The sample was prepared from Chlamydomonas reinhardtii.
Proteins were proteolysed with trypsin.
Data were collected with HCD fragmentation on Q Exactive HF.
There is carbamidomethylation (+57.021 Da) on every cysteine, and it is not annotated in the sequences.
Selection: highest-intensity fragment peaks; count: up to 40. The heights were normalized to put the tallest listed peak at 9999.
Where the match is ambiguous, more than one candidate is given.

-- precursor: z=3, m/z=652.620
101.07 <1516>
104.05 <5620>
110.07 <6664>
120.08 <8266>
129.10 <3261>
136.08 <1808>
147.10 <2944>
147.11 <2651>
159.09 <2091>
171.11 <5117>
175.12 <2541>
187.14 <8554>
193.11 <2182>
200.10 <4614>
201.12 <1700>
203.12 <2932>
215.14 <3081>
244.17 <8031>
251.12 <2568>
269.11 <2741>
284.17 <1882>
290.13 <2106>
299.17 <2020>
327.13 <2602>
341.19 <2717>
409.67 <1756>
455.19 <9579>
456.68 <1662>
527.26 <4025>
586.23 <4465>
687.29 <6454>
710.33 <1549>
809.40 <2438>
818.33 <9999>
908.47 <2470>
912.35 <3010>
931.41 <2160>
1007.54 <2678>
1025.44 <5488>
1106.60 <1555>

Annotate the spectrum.
147.11 y1 +K
284.17 y2 +H
341.19 y3 +G
527.26 y5 +GE
687.29 y6 +C
818.33 y7 +M
409.67 y7^2
931.41 y8 +I
455.19 b3 +MWH
586.23 b4 +M
912.35 b8
456.68 b8^2
1025.44 b9 +L
129.10 y1-18
290.13 a2
269.11 int. HM
327.13 int. PGGD
104.05 imm. M
110.07 imm. H
159.09 imm. W

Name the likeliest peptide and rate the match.
MWHMPGGDLIMCGEGHK
Match probability: 0.99
Other candidates: none

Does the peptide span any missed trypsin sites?
Count: 0.

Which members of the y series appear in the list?
y1, y2, y3, y5, y6, y7 and y8.

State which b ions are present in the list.
b3, b4, b8 and b9.

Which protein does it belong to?
Flagellar WD repeat-containing protein Pf20 (PF20, P93107), residues 352 to 368.